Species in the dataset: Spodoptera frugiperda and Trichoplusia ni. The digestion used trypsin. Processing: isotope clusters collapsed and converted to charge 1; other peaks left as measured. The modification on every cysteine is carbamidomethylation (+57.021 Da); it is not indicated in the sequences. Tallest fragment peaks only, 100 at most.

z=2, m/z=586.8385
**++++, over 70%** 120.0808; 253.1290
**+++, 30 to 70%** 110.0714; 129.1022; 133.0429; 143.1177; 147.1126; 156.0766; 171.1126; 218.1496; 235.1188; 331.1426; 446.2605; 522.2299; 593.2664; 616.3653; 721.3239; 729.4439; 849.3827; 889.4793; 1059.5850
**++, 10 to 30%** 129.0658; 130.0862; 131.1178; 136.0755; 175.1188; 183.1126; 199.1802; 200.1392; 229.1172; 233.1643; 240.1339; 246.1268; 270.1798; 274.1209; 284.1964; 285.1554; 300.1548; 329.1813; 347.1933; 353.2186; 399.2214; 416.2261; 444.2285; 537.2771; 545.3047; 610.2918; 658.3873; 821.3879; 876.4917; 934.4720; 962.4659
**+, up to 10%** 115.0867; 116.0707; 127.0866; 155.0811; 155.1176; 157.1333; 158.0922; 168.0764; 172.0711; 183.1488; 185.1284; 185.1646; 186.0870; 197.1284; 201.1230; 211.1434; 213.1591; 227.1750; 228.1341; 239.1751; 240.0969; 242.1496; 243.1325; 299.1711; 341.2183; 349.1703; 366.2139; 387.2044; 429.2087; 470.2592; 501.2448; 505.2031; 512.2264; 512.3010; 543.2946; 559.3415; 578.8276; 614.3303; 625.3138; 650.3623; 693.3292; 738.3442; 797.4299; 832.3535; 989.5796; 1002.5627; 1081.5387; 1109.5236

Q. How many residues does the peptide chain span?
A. 11 residues long.

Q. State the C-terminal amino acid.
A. K, that is, lysine.

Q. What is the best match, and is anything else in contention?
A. IGLCLGIVEAK - 0.99

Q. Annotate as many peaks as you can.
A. 147.1126 = y1; 218.1496 = y2; 347.1933 = y3; 446.2605 = y4; 559.3415 = y5; 616.3653 = y6; 729.4439 = y7; 889.4793 = y8; 1002.5627 = y9; 1059.5850 = y10; 171.1126 = b2; 284.1964 = b3; 444.2285 = b4; 614.3303 = b6; 129.1022 = y1-H2O; 130.0862 = y1-NH3; 200.1392 = y2-H2O; 201.1230 = y2-NH3; 329.1813 = y3-H2O; 143.1177 = a2; 270.1798 = internal GIV; 300.1548 = internal VEA; 331.1426 = internal GLC; 387.2044 = internal LCL; 399.2214 = internal GIVE; 133.0429 = Imm-C(cam)

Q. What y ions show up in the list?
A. y1, y2, y3, y4, y5, y6, y7, y8, y9 and y10.

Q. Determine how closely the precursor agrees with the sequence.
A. The theoretical value, m/z 586.8390, yields a relative error of -0.9 ppm.

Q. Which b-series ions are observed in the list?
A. b2, b3, b4 and b6.